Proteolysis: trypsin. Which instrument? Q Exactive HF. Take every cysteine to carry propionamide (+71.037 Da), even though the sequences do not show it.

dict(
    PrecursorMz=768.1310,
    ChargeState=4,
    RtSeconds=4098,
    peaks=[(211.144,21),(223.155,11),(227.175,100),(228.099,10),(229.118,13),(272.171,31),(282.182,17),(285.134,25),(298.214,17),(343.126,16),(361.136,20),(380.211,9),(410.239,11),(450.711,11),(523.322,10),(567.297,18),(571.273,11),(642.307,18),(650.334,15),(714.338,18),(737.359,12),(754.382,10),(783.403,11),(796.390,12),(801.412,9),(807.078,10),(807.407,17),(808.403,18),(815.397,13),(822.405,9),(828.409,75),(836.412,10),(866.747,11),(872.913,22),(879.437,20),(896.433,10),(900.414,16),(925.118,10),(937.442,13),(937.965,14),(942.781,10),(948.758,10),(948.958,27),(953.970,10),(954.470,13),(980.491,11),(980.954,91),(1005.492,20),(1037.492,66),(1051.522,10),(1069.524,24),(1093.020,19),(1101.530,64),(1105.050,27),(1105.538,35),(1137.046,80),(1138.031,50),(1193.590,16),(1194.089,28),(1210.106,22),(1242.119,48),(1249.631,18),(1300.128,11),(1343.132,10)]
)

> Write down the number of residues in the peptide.
Length: 27 residues.

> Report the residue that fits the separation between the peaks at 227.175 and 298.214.
The residue matching the gap of 71.039 is alanine (A), residue mass 71.037.

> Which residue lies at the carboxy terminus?
Residue: arginine (R).

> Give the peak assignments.
- 272.171: y2
- 567.297: y5
- 714.338: y6
- 900.414: y7
- 450.711: y7^2+
- 737.359: y12^2+
- 815.397: y13^2+
- 872.913: y14^2+
- 937.442: y15^2+
- 980.954: y16^2+
- 1037.492: y17^2+
- 1101.530: y18^2+
- 1137.046: y19^2+
- 1193.590: y20^2+
- 1242.119: y21^2+
- 828.409: y21^3+
- 866.747: y22^3+
- 1343.132: y23^2+
- 227.175: b2
- 298.214: b3
- 650.334: y6-CH4SO
- 836.412: y7-CH4SO
- 783.403: y13-CH4SO^2+
- 948.958: y16-CH4SO^2+
- 1005.492: y17-CH4SO^2+
- 1069.524: y18-CH4SO^2+
- 1093.020: y18-NH3^2+
- 1105.050: y19-CH4SO^2+
- 1210.106: y21-CH4SO^2+
- 211.144: PL internal
- 282.182: PLA internal
- 361.136: ASSD internal
- 410.239: PLAQ internal
- 523.322: PLAQI internal
- 1194.089: y20^2+ isotope

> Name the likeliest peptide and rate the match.
LLASSDPLAQISEDRPYAELWM[Oxidation]GTHPR
Confidence in the match: secure

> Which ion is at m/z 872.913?
The annotation at m/z 872.913 is y14^2+, which stands for the last 14 residues (DRPYAELWMGTHPR), charge 2+.

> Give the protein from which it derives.
Mannose-6-phosphate isomerase (MPI, Q3SZI0), residues 30 to 56.